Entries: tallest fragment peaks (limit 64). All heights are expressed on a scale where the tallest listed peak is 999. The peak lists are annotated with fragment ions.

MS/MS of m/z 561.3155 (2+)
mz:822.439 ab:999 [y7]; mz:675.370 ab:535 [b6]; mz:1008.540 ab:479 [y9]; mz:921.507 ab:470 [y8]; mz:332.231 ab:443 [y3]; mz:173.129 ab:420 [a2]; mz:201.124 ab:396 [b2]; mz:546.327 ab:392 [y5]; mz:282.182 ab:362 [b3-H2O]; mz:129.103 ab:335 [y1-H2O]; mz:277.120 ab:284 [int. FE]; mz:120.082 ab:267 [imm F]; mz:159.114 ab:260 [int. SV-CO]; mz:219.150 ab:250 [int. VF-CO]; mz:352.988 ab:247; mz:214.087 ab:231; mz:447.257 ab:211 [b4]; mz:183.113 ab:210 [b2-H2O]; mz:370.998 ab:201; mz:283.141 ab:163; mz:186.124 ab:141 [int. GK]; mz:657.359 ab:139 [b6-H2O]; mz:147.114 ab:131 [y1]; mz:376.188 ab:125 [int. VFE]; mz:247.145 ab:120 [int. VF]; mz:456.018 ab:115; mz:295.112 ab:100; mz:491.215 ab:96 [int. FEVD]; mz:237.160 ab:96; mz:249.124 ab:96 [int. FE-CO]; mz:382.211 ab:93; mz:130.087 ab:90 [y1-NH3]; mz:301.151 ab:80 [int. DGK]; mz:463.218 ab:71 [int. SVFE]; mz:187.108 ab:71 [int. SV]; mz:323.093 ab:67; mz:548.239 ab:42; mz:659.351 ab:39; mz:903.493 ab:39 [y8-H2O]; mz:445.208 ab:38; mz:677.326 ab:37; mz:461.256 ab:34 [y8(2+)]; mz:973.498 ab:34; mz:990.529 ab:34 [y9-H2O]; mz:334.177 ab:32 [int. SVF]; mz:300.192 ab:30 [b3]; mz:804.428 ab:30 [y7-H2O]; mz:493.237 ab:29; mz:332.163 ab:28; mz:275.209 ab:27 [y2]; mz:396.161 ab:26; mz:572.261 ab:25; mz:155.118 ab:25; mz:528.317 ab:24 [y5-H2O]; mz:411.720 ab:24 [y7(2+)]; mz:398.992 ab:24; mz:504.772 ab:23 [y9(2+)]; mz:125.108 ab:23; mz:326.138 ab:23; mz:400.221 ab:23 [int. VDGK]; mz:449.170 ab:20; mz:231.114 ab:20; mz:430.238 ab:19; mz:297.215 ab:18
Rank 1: ISVFEVDGKK (0.99)
Chemical formula: C51H84N12O16; Monoisotopic mass: 1120.6128 Da; Mass error: +3.2 ppm; Bonds covered: 9 of 9; Protein: Histone acetyltransferase KAT7 (KAT7, O95251); Location: 404-413; Taxon: Homo sapiens; Precursor neutral mass: 1120.616 Da; Order not fixed by the main ion series: none

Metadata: The sample was taken from Homo sapiens. Fragmentation technique: HCD.